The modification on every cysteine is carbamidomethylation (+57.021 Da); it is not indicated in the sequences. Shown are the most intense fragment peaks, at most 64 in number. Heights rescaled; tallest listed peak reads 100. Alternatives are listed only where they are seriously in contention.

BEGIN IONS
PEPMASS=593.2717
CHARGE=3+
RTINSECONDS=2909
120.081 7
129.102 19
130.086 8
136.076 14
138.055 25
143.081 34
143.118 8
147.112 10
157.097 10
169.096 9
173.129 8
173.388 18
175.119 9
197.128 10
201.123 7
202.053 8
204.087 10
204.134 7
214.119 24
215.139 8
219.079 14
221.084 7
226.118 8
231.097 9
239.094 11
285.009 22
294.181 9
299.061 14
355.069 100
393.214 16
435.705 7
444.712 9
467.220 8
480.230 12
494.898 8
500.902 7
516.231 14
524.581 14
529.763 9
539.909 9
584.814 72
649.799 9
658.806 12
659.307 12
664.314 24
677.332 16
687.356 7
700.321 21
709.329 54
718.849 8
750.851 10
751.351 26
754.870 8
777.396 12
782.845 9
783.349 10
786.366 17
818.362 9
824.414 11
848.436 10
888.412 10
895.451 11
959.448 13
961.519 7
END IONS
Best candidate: AAAM[+15.9949]TEEVAHTM[+15.9949]WAAR - 0.99
Elemental formula: C74H116N22O25S2 | Monoisotopic mass: 1776.7923 Da | Precursor error: +0.5 ppm | Matched intensity: 38%
Ions assigned: {"b2": 143.081, "y1": 175.119, "b3": 214.119, "y7-H2O(2+)": 435.705, "y7(2+)": 444.712, "y8(2+)": 480.230, "y9(2+)": 529.763, "y11-H2O(2+)": 649.799, "y11(2+)": 658.806, "y11(2+) isotope": 659.307, "y12-CH4SO(2+)": 677.332, "y6-CH4SO": 687.356, "y12-H2O(2+)": 700.321, "y12(2+)": 709.329, "y13-CH4SO(2+)": 750.851, "y6": 751.351, "y13(2+)": 782.845, "y13(2+) isotope": 783.349, "y14-CH4SO(2+)": 786.366, "y14(2+)": 818.362, "y7-CH4SO": 824.414, "y7": 888.412, "y8-CH4SO": 895.451, "y8": 959.448}

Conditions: Conditions of this sample: organism: human gut microbiota; material: fecal microbes (stool). The digestion used trypsin. Instrument = Orbitrap Fusion; fragmentation = HCD.